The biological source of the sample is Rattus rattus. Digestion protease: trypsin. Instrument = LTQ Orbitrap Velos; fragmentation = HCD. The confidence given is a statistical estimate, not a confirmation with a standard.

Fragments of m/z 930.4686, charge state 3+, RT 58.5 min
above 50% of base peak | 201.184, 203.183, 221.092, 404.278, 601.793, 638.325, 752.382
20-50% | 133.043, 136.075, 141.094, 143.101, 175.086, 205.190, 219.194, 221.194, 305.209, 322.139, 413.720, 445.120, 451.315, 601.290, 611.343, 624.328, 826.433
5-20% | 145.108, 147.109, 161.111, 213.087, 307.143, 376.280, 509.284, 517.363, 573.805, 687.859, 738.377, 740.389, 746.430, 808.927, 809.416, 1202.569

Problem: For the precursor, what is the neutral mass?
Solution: Using (m/z − 1.00728) × 3, the mass is 2788.384 Da.

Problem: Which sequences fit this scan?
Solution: [iTRAQ8plex]-VLNDRDEEVELC[Carbamidomethyl]SSVEC[Carbamidomethyl]K[iTRAQ8plex]
P(correct): 99%

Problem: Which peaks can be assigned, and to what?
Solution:
* 133.043 = immonium C(cam)
* 305.209 = intact tag
* 376.280 = a1
* 404.278 = b1
* 451.315 = y1
* 509.284 = b6^2
* 517.363 = b2
* 573.805 = b7^2
* 611.343 = y2
* 638.325 = b8^2
* 687.859 = b9^2
* 740.389 = y3
* 746.430 = b4
* 752.382 = b10^2
* 808.927 = b11^2
* 809.416 = b11^2 M+1

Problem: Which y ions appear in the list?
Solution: y1, y2 and y3.

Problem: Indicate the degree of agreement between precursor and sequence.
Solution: Referenced to the computed m/z of 930.4684, the error is +0.3 ppm.